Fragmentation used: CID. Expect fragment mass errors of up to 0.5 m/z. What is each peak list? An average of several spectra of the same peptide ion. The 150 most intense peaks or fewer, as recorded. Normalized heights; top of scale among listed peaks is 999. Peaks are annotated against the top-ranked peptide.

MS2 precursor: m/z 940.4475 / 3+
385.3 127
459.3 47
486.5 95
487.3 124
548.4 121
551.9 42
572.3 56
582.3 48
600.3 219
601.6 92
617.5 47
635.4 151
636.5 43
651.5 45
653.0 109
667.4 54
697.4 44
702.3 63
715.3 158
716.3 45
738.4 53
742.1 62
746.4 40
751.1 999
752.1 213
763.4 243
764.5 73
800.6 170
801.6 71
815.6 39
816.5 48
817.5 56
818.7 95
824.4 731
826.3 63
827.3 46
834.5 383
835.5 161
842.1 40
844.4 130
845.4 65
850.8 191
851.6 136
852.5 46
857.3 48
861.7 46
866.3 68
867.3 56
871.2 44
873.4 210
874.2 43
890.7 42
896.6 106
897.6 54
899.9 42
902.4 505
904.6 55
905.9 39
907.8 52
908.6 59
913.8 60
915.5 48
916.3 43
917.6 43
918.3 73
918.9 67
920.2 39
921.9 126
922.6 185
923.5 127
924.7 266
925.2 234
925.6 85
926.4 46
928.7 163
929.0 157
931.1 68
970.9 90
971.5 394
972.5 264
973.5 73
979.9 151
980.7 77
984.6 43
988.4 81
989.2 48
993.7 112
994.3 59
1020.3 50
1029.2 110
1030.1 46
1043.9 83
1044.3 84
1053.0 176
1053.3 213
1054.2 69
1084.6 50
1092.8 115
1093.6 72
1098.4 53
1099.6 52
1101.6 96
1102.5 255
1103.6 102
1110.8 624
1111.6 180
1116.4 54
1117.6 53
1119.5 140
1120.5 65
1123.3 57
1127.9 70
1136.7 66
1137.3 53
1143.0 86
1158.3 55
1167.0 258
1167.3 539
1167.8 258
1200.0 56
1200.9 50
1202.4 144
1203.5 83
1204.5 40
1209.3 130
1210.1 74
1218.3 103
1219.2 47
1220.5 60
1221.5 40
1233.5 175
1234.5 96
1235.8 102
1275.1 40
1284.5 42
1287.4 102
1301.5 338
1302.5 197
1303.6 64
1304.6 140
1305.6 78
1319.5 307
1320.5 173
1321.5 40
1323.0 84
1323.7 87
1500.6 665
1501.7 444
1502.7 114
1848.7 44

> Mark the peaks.
385.3 is y3+ +PLR, 548.4 is y4+ +Y, 635.4 is y5+ +S, 763.4 is y6+ +Q, 834.5 is y7+ +A, 971.5 is y8+ +H, 1102.5 is y9+ +M, 1233.5 is y10+ +M, 1304.6 is y11+ +A, 653.0 is y11++, 1500.6 is y13+ +PV, 751.1 is y13++, 800.6 is y14++ +V, 924.7 is y16++ +FT, 988.4 is y17++ +Q, 1053.3 is y18++ +E, 1110.8 is y19++ +D, 1167.3 is y20++ +L, 1235.8 is y21++ +H, 824.4 is y21+++, 873.4 is y22+++ +F, 902.4 is y23+++ +S, 600.3 is b5+, 715.3 is b6+ +D, 844.4 is b7+ +E, 1119.5 is b9+ +QF, 1220.5 is b10+ +T, 1319.5 is b11+ +V, 925.2 is b16++, 993.7 is b17++ +H, 1029.2 is b18++ +A, 1136.7 is b20++ +QS, 1218.3 is b21++ +Y, 1323.0 is b23++ +PL, 746.4 is y6-NH3+, 582.3 is b5-H2O+, 826.3 is b7-H2O+, 1301.5 is b11-H2O+, 572.3 is a5+, 486.5 is y8++ or b8++, 1101.6 is y19-H2O++ or b9-H2O+, 636.5 is y5+ M+1, 716.3 is b6+ M+1, 764.5 is y6+ M+1, 835.5 is y7+ M+1, 845.4 is b7+ M+1, 972.5 is y8+ M+1, 1103.6 is y9+ M+1, 1120.5 is b9+ M+1, 1221.5 is b10+ M+1, 1234.5 is y10+ M+1, 1302.5 is b11-H2O+ M+1, 1305.6 is y11+ M+1, 1320.5 is b11+ M+1, 1501.7 is y13+ M+1

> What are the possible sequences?
#1 DSFHLDEQFTVPVAMMHAQSYPLR, very strong, 99%

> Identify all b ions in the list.
b5, b6, b7, b9, b10, b11, b16, b17, b18, b20, b21 and b23.

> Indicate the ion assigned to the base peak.
The identity of the m/z 751.1 peak is y13++: the last 13 residues (PVAMMHAQSYPLR), charge 2+.

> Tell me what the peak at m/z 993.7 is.
m/z 993.7 is assigned as b17++, that is, the first 17 residues (DSFHLDEQFTVPVAMMH), charge 2+.